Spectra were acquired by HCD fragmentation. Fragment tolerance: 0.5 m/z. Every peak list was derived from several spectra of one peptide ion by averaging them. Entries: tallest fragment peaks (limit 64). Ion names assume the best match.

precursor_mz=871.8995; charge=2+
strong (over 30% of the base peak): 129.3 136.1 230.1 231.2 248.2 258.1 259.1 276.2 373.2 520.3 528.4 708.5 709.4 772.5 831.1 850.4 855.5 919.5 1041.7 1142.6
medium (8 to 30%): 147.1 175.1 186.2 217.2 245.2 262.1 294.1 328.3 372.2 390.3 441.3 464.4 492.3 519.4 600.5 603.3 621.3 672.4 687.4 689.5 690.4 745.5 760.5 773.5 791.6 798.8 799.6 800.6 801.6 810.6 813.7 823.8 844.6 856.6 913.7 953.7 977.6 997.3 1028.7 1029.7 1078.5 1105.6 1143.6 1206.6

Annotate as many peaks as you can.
[(147.1, "y1"), (294.1, "y2"), (441.3, "y3"), (528.4, "y4"), (772.5, "y6"), (919.5, "y7"), (1105.6, "y9"), (1206.6, "y10"), (276.2, "b2"), (390.3, "b3"), (258.1, "b2-H2O"), (259.1, "b2-NH3"), (372.2, "b3-H2O"), (373.2, "b3-NH3"), (520.3, "b4-NH3"), (621.3, "b5-NH3"), (248.2, "a2"), (773.5, "y6 M+1")]

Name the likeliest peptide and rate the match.
QFNFTSVM[+15.9949]PFSFM[+15.9949]K - 99%

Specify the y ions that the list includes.
y1, y2, y3, y4, y6, y7, y9 and y10.

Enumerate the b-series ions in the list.
b2 and b3.